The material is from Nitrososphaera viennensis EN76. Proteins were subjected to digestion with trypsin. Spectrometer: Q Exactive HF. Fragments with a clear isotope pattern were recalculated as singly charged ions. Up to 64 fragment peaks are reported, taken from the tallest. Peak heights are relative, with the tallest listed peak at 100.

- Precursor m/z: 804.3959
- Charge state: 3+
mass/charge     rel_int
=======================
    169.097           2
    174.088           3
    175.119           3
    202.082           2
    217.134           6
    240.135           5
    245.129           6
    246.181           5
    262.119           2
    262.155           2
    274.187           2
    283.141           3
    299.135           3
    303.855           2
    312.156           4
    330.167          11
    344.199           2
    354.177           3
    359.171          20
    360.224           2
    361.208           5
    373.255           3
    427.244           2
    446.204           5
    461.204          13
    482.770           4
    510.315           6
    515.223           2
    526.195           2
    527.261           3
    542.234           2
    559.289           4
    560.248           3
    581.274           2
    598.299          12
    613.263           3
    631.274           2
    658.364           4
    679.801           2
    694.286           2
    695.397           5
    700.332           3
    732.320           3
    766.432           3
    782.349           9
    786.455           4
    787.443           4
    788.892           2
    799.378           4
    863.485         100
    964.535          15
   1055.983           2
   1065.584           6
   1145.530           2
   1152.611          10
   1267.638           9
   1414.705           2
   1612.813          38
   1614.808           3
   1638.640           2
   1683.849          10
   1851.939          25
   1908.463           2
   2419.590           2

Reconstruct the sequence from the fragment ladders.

The neutral mass of the precursor (m/z 804.3959, 3+) is 2410.166 Da.

Start at 19.018 (water plus a proton) and follow the y series from the C-terminus:
y1 175.119: +156.101 = R
y2 274.187: +99.068 = V
y3 373.255: +99.068 = V
y4 510.315: +137.060 = H
y6 695.397: +185.082 = a gap that fits A + N, or G + Q (order open)
y7 766.432: +71.035 = A
y8 863.485: +97.053 = P
y9 964.535: +101.050 = T
y10 1065.584: +101.049 = T
y11 1152.611: +87.027 = S
y12 1267.638: +115.027 = D
y13 1414.705: +147.067 = F
y15 1612.813: +198.108 = a gap that fits P + T (order open)
y16 1683.849: +71.036 = A
y18 1851.939: +168.090 = a gap that fits A + P (order open)
Remainder from the last y ion to MH+: 559.23 = a gap (residues unknown)

b series (read from the N-terminus; start 1.007, a proton):
b2 202.082: +201.075 = a gap that fits N + S (order open)
b3 299.135: +97.053 = P
b4 446.204: +147.069 = F
b5 560.248: +114.044 = N
b? 799.378: +239.130 = a gap (residues unknown)

Result: [201.075 Da]PFN[168.090 Da]A[198.108 Da]FDSTTPA[185.082 Da]HVVR, incomplete where a mass is shown.

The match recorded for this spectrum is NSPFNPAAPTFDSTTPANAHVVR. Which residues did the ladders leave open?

Gap 201.075 -> NS (201.075)
Gap 168.090 -> PA (168.090)
Gap 198.108 -> PT (198.100)
Gap 185.082 -> NA (185.080)
The whole peptide comes to 2410.167 Da, against 2410.166 measured.

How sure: confident, 99%
Labelled peaks: {"169.097": "PA internal", "174.088": "a2", "175.119": "y1", "202.082": "b2", "217.134": "PF-28 internal", "240.135": "PAA internal", "245.129": "PF internal", "262.119": "FN internal", "274.187": "y2", "283.141": "NPA internal", "299.135": "b3", "354.177": "NPAA internal", "359.171": "PFN internal", "373.255": "y3", "446.204": "b4", "461.204": "PTFD internal", "482.770": "y9(2+)", "510.315": "y4", "527.261": "PFNPA internal", "542.234": "b5-18", "560.248": "b5", "598.299": "PFNPAA internal", "695.397": "y6", "766.432": "y7", "782.349": "b8-17", "799.378": "b8", "863.485": "y8", "964.535": "y9", "1065.584": "y10", "1152.611": "y11", "1267.638": "y12", "1414.705": "y13", "1612.813": "y15", "1683.849": "y16", "1851.939": "y18"}